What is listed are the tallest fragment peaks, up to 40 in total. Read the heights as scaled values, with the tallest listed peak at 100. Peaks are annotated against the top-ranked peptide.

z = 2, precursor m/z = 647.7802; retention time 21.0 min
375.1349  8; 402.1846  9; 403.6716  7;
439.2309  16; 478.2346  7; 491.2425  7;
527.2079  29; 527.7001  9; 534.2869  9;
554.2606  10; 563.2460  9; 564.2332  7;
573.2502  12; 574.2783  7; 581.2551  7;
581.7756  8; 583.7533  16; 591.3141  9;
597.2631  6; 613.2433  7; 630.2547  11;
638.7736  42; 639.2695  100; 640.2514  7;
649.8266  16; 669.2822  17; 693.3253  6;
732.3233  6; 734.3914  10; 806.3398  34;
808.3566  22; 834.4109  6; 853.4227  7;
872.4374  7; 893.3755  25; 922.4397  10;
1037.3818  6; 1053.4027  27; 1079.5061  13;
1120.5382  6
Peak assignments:
439.2309 → y3 +TYR
554.2606 → y4 +D
669.2822 → y5 +D
806.3398 → y6 +H
403.6716 → y6^2
893.3755 → y7 +S
1053.4027 → y8 +C[Carbamidomethyl]
527.2079 → y8^2
583.7533 → y9^2 +I
402.1846 → b3 +QIC[Carbamidomethyl]
638.7736 → parent-H2O^2
639.2695 → parent-NH3^2
Peptide candidates:
1. QIC[Carbamidomethyl]SHDDTYR 99%
Elemental formula: C52H79N17O20S
Calculated mass: 1293.5408 Da
Share of listed intensity explained: 57%
Bonds covered: 7 of 9
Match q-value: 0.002
Precursor neutral mass: 1293.546 Da
Specificity: one end was not made by the enzyme
Stretches of unproven order: T8-R10

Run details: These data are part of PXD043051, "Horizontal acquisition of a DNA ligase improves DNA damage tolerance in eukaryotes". The sample comes from Adineta vaga. Soluble protein extraction by Dounce lysis, dialysis, FASP tryptic digestion, nanoUHPLC (C18 25 cm) on timsTOF Pro (Bruker) nanoLC-MS/MS. Recorded for this sample: material: whole animal soluble protein extract. Proteolytic enzyme: trypsin. What were the spectra measured on? timsTOF Pro.